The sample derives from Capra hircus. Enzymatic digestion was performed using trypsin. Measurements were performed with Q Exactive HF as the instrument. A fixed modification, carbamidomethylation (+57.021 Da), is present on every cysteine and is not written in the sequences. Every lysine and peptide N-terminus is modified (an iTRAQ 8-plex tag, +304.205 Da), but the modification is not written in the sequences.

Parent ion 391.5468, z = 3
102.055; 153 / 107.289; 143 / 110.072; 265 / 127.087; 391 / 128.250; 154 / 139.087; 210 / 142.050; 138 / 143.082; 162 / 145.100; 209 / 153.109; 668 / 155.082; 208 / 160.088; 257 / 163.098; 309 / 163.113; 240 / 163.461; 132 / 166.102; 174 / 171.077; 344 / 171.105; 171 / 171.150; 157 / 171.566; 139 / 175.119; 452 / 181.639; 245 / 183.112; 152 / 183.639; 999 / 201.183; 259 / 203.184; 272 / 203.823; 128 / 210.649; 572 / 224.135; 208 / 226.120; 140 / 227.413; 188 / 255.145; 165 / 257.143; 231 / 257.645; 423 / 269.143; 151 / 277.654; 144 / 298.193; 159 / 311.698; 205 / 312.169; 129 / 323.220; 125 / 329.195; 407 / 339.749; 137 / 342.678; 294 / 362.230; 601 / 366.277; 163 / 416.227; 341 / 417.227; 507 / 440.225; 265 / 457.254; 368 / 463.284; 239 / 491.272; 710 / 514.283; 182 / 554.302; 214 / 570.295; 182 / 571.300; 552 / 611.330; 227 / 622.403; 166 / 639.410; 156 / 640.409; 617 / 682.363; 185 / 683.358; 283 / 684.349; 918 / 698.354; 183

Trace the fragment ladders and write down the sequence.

The precursor sits at m/z 391.5468 with charge 3+, so the neutral mass is 1171.619 Da.

y ladder, read from the C-terminal end, beginning with water plus a proton (19.018):
y1 175.119: +156.101 = R
y3 329.195: +154.076 = possibly G + P (order not shown)
y4 457.254: +128.059 = Q
y5 554.302: +97.048 = P
y6 611.330: +57.028 = G
y7 682.363: +71.033 = A
End of the y ladder to MH+: 490.26 = possibly A + D, or E + G, after taking off the terminal +304.21 (order not shown)

b-ion series, N-terminus onward, starting at 1.007 (a proton):
b1 362.230: +361.223 = G with the terminal +304.21
b2 491.272: +129.042 = E

Result: GEAGPQ[154.076 Da]R, incomplete where a mass is shown.

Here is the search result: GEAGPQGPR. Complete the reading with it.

GP accounts for the 154.076 gap (calc. 154.074).
Total: 1171.625 Da calculated, 1171.619 Da from the precursor.

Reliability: very strong
Matched peaks: 102.055: immonium E, 175.119: y1, 226.120: int AGP, 255.145: y2-NH3, 269.143: y5-NH3²⁺, 277.654: y5²⁺, 312.169: y3-NH3, 329.195: y3, 362.230: b1, 440.225: y4-NH3, 457.254: y4, 463.284: a2, 491.272: b2, 554.302: y5, 611.330: y6, 682.363: y7